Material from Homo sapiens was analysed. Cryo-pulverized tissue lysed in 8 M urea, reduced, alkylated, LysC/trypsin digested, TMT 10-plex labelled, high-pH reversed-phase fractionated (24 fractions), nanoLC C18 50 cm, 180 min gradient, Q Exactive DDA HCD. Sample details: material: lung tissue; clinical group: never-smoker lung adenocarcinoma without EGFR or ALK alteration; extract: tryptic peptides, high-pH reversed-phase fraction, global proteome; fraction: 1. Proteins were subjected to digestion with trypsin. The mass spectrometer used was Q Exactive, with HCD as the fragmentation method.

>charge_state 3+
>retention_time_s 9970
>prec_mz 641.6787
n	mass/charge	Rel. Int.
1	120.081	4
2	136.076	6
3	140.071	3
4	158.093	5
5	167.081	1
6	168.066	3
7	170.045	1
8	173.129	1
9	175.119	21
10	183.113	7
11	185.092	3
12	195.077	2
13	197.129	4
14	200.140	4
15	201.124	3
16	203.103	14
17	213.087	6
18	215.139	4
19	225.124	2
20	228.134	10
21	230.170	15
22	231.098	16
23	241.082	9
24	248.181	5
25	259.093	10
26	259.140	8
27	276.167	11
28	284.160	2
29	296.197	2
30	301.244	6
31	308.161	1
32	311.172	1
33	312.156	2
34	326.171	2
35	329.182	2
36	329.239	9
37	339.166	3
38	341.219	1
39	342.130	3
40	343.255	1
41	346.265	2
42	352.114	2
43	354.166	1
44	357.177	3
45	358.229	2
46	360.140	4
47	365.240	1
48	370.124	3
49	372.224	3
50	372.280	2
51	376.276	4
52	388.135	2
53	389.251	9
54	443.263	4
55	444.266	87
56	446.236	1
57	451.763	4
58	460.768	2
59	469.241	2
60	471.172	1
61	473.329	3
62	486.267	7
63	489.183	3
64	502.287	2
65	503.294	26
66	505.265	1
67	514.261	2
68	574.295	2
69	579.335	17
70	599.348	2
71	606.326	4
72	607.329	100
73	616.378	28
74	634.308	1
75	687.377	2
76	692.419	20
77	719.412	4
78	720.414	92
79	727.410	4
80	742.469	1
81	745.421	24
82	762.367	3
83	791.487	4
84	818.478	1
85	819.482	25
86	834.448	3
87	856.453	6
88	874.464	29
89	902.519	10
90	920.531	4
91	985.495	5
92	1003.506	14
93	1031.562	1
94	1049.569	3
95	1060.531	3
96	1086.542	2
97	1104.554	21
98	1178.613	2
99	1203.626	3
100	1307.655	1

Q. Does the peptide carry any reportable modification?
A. Yes - a TMT 6/10/11-plex tag on the N-terminus.

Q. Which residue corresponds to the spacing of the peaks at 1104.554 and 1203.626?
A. For a gap of 99.072, the match is valine (V), with residue mass 99.068.

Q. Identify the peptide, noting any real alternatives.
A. [TMT6plex]-VDYLVTEEEINLTR
Confidence: 99%

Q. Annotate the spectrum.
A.
immonium Y: 136.08
y1-NH3: 158.09
int(VT-CO): 173.13
y1: 175.12
int(VT-H2O): 183.11
int(LT-H2O): 197.13
int(IN-CO): 200.14
int(VT): 201.12
int(TE-CO): 203.10
int(TE-H2O): 213.09
int(LT): 215.14
int(IN): 228.13
cleaved tag: 230.17
int(TE): 231.10
int(EE-H2O): 241.08
int(EE): 259.09
y2-NH3: 259.14
y2: 276.17
a1: 301.24
int(NLT-H2O): 311.17
int(NLT): 329.18
b1: 329.24
int(EIN-H2O): 339.17
int(INL): 341.22
int(TEE-H2O): 342.13
int(EIN): 357.18
int(TEE): 360.14
int(EEE-H2O): 370.12
y3-NH3: 372.22
int(EEE): 388.14
y3: 389.25
b2: 444.27
y4-NH3: 486.27
int(TEEE): 489.18
y4: 503.29
a3: 579.34
y5-NH3: 599.35
b3: 607.33
y5: 616.38
a4: 692.42
b4: 720.41
y6-H2O: 727.41
y6: 745.42
a5: 791.49
b5: 819.48
y7-H2O: 856.45
y7: 874.46
b6-H2O: 902.52
b6: 920.53
y8-H2O: 985.50
y8: 1003.51
b7-H2O: 1031.56
b7: 1049.57
y9-H2O: 1086.54
y9: 1104.55
b8: 1178.61
y10: 1203.63
b9: 1307.66